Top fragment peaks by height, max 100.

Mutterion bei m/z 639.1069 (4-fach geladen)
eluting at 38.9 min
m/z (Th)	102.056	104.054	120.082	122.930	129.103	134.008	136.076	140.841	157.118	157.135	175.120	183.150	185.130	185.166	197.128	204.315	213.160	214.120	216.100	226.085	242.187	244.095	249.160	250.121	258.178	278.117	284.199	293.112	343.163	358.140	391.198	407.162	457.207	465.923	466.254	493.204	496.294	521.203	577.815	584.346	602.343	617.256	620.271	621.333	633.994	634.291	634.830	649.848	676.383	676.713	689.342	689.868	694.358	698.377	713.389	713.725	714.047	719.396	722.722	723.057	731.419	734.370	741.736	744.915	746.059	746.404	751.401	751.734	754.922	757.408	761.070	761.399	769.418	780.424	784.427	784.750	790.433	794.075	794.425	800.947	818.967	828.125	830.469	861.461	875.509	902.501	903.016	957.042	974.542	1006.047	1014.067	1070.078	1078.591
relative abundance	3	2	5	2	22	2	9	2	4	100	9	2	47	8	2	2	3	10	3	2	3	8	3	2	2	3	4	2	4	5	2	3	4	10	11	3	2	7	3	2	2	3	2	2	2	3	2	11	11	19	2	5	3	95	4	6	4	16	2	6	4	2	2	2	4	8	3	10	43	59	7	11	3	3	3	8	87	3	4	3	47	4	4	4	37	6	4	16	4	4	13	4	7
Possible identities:
#1 ALVNENYLKLPGSYLFSEIARR, probability 99%
Mods: none | Chemical formula: C117H185N31O33 | Matched intensity: 81% | Cleavages seen: 17 of 21 | Protein match: LL-diaminopimelate aminotransferase (dapL, A0A8S0WVK0) | Location: 2-23 | Precursor neutral mass: 2552.398 Da | Order not shown by the fragments: L15-F16, S17-E18, I19-R21
Interpreted peaks:
  102.056 E immonium
  120.082 F immonium
  136.076 Y immonium
  157.135 a2
  175.120 y1
  185.130 b2
  185.166 internal LV-28
  213.160 internal LV
  214.120 internal VN
  216.100 internal NE-28
  226.085 internal NE-18
  242.187 internal LK
  244.095 internal NE
  250.121 internal NY-28
  258.178 y4^2+
  278.117 internal NY
  284.199 b3
  343.163 internal VNE
  358.140 internal NEN
  391.198 internal NYL
  407.162 internal ENY
  457.207 internal VNEN
  465.923 y12^3+
  466.254 y12^3+ isotope
  496.294 y8^2+
  521.203 internal NENY
  577.815 y9^2+
  621.333 y10^2+
  649.848 y11^2+
  676.383 y17^3+
  676.713 y17^3+ isotope
  689.868 y12-17^2+
  698.377 y12^2+
  719.396 y18^3+
  731.419 y6
  746.404 y13-17^2+
  754.922 y13^2+
  757.408 y19^3+
  790.433 y20^3+
  818.967 y14^2+
  828.125 y21^3+
  861.461 y7-17
  875.509 y15^2+
  957.042 y16^2+
  974.542 y8-17
  1014.067 y17^2+
  1070.078 y18-17^2+
  1078.591 y18^2+

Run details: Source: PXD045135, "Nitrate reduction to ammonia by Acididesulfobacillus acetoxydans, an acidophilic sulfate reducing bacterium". Origin (species): Acididesulfobacillus acetoxydans. Experimental condition: strain: DSM 29876; material: cells; medium: anoxic basal medium with glycerol and yeast extract; time: mid-exponential phase; treatment: sulfate as electron acceptor (20 mM sulfate). Enzyme used for proteolysis: trypsin. MS2 spectra: HCD, acquired on Orbitrap Exploris 480.